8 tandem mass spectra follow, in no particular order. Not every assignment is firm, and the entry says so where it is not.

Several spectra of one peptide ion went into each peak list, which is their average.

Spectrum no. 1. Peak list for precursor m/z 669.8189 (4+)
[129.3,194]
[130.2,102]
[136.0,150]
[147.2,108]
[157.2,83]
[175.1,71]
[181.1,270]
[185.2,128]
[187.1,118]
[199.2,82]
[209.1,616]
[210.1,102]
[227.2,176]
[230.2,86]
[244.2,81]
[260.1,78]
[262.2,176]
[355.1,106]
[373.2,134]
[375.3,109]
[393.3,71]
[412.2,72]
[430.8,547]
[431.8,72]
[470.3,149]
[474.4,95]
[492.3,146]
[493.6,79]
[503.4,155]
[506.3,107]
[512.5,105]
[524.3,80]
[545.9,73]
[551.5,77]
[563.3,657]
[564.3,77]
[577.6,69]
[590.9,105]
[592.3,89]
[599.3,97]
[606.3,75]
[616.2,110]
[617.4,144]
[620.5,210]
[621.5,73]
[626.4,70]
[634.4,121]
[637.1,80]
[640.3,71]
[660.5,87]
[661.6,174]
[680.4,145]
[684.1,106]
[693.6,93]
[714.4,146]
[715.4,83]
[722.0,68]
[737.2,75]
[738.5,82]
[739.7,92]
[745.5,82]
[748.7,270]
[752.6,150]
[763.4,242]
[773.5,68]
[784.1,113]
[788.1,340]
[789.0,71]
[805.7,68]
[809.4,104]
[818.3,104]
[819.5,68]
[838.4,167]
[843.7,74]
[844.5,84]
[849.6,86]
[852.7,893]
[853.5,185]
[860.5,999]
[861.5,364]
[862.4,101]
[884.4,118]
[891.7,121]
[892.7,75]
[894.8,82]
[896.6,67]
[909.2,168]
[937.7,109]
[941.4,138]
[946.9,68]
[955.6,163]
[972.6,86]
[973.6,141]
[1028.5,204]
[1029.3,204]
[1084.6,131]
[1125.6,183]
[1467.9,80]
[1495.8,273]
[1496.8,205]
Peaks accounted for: y1 147.2; y2 262.2; y4 506.3; y5 634.4; y6 763.4; y7 860.5; y7^2+ 430.8; y8 973.6; y15^2+ 891.7; y17^2+ 1029.3; b2 209.1; b4 393.3; b5 492.3; b6 620.5; b10^2+ 590.9; b13^2+ 752.6; b14^2+ 788.1; b15^2+ 852.7; b16^2+ 909.2; y2-H2O 244.2; y3-H2O 373.2; y5-NH3 617.4; b4-H2O 375.3; b5-H2O 474.4; b15-H2O^2+ 843.7; a2 181.1; y16^2+ or y8-H2O 955.6; b6 13C 621.5; y7 13C 861.5
Top hit: HAPSVQFQERPPEAELPEQDEDK
P(correct): 0.99
Modifications: none
Theoretical neutral mass: 2675.2463 Da
Intensity explained: 46%
Cleavages seen: 15 of 22

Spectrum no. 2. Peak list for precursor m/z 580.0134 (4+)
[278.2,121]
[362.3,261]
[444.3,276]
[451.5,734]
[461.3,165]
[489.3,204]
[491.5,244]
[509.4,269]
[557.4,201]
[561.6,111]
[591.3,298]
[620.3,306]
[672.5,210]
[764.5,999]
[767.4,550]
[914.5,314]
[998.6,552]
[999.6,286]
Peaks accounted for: y4 362.3; y5 509.4; y8 764.5; y9^2+ 451.5; y10 998.6; b4 489.3; b5 620.3; b6 767.4; b7 914.5; a4 461.3; y10 13C 999.6
Top hit: GMYHMFFQYNPHGPTFGTGK
P(correct): 0.90
Modifications: none
Theoretical neutral mass: 2316.0245 Da
Intensity explained: 76%
Cleavages seen: 9 of 19

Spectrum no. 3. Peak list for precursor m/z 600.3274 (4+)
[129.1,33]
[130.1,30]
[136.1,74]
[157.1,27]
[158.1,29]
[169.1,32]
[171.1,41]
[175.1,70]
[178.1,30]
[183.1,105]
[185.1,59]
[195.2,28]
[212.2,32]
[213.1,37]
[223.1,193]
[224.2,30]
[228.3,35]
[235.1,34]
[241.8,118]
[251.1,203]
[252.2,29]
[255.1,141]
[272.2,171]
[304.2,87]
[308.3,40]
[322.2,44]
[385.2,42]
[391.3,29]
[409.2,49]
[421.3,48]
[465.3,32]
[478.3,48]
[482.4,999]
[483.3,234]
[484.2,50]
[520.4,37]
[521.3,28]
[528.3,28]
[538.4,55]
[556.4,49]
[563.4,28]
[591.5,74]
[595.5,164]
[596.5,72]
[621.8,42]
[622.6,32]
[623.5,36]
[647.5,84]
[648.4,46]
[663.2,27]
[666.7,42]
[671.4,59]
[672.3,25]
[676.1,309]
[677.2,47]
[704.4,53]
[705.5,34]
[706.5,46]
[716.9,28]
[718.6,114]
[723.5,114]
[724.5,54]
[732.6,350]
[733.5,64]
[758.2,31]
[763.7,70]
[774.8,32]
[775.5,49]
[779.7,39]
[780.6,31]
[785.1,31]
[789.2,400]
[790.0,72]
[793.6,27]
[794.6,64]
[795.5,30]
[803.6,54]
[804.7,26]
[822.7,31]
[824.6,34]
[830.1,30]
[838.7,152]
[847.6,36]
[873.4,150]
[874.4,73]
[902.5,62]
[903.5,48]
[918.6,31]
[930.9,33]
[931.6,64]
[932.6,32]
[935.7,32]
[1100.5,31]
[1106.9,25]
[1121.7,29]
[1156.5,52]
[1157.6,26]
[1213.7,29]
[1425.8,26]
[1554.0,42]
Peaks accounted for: y1 175.1; y2 272.2; y3 385.2; y4 482.4; y4^2+ 241.8; y5 595.5; y6 723.5; y7 822.7; y8 935.7; y14^2+ 763.7; b2 251.1; b3 322.2; b4 409.2; b5 556.4; b6 671.4; b8 873.4; b11 1156.5; b12^2+ 647.5; b13^2+ 676.1; b14^2+ 732.6; b15^2+ 789.2; b16^2+ 838.7; b17^2+ 902.5; y1-NH3 158.1; y2-NH3 255.1; y4-NH3 465.3; y8-NH3 918.6; b3-H2O 304.2; b4-H2O 391.3; a2 223.1; y4 13C 483.3; y5 13C 596.5; b6 13C 672.3; y6 13C 724.5; b8 13C 874.4; b11 13C 1157.6
Top hit: HIASFN[+0.9840]SDPSVHGILVQLPLPR
P(correct): 0.99
Modifications: deamidation on N6
Theoretical neutral mass: 2397.2805 Da
Intensity explained: 64%
Cleavages seen: 17 of 21

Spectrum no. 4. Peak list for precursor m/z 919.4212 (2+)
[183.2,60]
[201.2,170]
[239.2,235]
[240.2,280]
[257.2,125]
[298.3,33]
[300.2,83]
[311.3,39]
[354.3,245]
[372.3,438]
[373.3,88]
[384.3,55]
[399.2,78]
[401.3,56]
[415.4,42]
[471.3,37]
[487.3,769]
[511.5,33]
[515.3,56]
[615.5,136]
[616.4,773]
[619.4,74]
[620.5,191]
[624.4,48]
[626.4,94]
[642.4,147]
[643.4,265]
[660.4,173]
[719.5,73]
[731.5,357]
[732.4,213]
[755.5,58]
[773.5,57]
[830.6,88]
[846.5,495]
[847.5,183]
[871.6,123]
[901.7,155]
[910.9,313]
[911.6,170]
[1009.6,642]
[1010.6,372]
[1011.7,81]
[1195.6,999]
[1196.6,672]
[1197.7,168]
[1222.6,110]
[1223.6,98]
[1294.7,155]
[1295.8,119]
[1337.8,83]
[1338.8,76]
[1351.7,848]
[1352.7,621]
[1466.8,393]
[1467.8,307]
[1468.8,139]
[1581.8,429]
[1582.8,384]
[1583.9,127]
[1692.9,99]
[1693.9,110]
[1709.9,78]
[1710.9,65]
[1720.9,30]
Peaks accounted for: y6 616.4; y7 731.5; y8 846.5; y9 1009.6; y10 1195.6; y11 1294.7; y12 1351.7; y13 1466.8; y14 1581.8; y15 1709.9; b2 257.2; b3 372.3; b4 487.3; b6 643.4; b10 1222.6; y5-H2O 511.5; y15-NH3 1692.9; b2-H2O 239.2; b2-NH3 240.2; b6-NH3 626.4; a6 615.5; b3-H2O or y3-NH3 354.3; p-H2O^2+ 910.9; b3 13C 373.3; y7 13C 732.4; y8 13C 847.5; y9 13C 1010.6; y10 13C 1196.6; b10 13C 1223.6; y11 13C 1295.8; y12 13C 1352.7; y14 13C 1582.8; y15-NH3 13C 1693.9; y15 13C 1710.9
Top hit: KQDN[+0.9840]GVWYDDSSAPVR
P(correct): 0.99
Modifications: deamidation on N4
Theoretical neutral mass: 1836.8279 Da
Intensity explained: 79%
Cleavages seen: 10 of 15
Protein match: Phosphoenolpyruvate carboxykinase (ATP) (Q9SLZ0)
Position in protein: 17-32
Protein's organism: Zea mays

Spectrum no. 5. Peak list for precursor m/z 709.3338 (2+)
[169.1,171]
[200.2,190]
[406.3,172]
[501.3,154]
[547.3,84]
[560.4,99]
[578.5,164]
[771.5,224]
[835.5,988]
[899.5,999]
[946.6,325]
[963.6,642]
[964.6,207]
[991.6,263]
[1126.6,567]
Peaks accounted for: y7 899.5; b4-H2O 501.3; a2 200.2
Top hit: INYQEFVAM[+15.9949]MR
P(correct): 0.35
Close rivals: INYQEFVAMM[+15.9949]R, probability 0.25
The fragments leave the site open.

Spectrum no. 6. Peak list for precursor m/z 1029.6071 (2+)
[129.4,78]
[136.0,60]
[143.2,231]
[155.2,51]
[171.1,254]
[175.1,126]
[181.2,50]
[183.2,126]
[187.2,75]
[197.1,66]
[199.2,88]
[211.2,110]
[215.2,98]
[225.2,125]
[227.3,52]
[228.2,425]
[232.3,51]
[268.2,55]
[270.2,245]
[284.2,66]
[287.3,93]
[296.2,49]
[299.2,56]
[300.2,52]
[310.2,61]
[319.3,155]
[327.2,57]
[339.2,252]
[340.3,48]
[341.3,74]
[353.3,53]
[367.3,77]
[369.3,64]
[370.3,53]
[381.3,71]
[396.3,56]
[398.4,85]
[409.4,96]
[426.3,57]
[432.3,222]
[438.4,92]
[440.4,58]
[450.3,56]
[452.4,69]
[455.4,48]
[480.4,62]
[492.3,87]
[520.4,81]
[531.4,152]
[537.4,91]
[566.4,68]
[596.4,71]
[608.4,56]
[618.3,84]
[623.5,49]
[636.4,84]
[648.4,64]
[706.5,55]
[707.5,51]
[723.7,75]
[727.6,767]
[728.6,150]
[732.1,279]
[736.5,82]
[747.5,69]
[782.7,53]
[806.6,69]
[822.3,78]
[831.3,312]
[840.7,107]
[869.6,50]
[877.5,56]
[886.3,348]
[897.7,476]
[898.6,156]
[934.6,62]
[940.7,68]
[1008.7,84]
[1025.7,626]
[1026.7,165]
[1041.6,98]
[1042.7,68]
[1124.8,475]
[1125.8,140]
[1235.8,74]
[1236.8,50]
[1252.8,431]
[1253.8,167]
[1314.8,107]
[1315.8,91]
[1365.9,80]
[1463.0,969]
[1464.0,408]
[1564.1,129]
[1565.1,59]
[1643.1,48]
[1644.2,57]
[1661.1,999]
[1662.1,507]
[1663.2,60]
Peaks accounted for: y1 175.1; y2 232.3; y3 319.3; y4 432.3; y5 531.4; y7 727.6; y8 840.7; y9 897.7; y10 1025.7; y11 1124.8; y12 1252.8; y13 1365.9; y14 1463.0; y14^2+ 732.1; y15 1564.1; y15^2+ 782.7; y16 1661.1; y16^2+ 831.3; b2 171.1; b3 270.2; b4 398.4; b6 596.4; b8 806.6; b9 934.6; y2-NH3 215.2; y10-NH3 1008.7; y12-NH3 1235.8; y16-H2O 1643.1; y17-H2O^2+ 886.3; b4-NH3 381.3; b13-NH3 1314.8; a2 143.2; y7 13C 728.6; y9 13C 898.6; y10 13C 1026.7; y11 13C 1125.8; y12-NH3 13C 1236.8; y12 13C 1253.8; b13-NH3 13C 1315.8; y14 13C 1464.0; y15 13C 1565.1; y16 13C 1662.1
Top hit: GIVQPTPIQVQGLPVVLSGR
P(correct): 0.99
Modifications: none
Theoretical neutral mass: 2057.1997 Da
Intensity explained: 69%
Cleavages seen: 17 of 19

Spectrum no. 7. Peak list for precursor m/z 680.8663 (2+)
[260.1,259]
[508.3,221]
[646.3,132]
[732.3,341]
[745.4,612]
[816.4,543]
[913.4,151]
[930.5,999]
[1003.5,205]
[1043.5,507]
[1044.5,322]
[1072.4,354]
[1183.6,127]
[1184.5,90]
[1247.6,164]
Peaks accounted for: y6 745.4; y7 816.4; y8 930.5; y9 1043.5; y11 1247.6; y8-NH3 913.4; y9 13C 1044.5
Top hit: IGM[+15.9949]INALEQLSR
P(correct): 0.90
Modifications: oxidation on M3
Theoretical neutral mass: 1359.7180 Da
Intensity explained: 66%
Cleavages seen: 5 of 11

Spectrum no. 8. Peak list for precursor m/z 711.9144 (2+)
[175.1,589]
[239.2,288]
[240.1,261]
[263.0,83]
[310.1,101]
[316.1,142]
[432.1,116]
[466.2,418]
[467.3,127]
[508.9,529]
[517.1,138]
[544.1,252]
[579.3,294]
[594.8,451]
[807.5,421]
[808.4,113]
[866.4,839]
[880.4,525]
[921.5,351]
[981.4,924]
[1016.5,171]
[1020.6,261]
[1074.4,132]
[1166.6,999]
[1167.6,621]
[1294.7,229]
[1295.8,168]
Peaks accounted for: y1 175.1; y4 466.2; y5 579.3; y7 807.5; y10 1166.6; y11 1294.7; b2-H2O 239.2; y4 13C 467.3; y7 13C 808.4; y10 13C 1167.6; y11 13C 1295.8
Top hit: KQFVLEVIHPGR
P(correct): 0.99
Modifications: none
Theoretical neutral mass: 1421.8143 Da
Intensity explained: 45%
Cleavages seen: 6 of 11

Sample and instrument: The analysed material came from Zea mays. The experiment used HCD for fragmentation. Fragment tolerance: 0.5 m/z.